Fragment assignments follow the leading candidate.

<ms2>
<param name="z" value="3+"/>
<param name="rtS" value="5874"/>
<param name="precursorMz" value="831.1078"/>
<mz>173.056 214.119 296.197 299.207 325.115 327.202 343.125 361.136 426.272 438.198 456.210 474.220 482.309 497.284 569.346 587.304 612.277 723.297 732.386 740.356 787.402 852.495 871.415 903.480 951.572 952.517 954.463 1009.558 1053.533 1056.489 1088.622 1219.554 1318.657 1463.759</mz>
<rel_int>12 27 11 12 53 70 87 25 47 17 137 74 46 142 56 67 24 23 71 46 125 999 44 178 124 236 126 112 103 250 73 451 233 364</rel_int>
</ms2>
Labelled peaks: y4 482.309 | y5 569.346 | y8 852.495 | y9 951.572 | y10 1088.622 | y15 1463.759 | y15 2+ 732.386 | y18 2+ 903.480 | y20 2+ 1009.558 | b1 173.056 | b3 361.136 | b4 474.220 | b5 587.304 | b3-H2O 343.125 | b4-H2O 456.210
Interpretation: (+43.01)-ETSLIVTIQGSGSSHVPSVSPPIR (85%); alternatively other (15%)
Monoisotopic mass: 2490.3078 Da
Precursor error: -2.5 ppm
Explained intensity: 54%
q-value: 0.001
Protein match: Basement membrane-specific heparan sulfate proteoglycan core protein (HSPG2, P98160)
Position in protein: 2610-2633
Species: Homo sapiens
Precursor neutral mass: 2490.302 Da
Order not fixed by the main ion series: T2-S3, T7-Q9, G10-S14, P17-V19, P21-R24

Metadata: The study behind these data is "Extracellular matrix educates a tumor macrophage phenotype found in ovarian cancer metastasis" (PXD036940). Sampled organism(s): Homo sapiens. Sample conditions: clinical group: ovarian cancer metastasis; extract: ECM enrichment, urea solubilization, trypsin digest. Digestion: trypsin. The spectra were recorded on Q Exactive.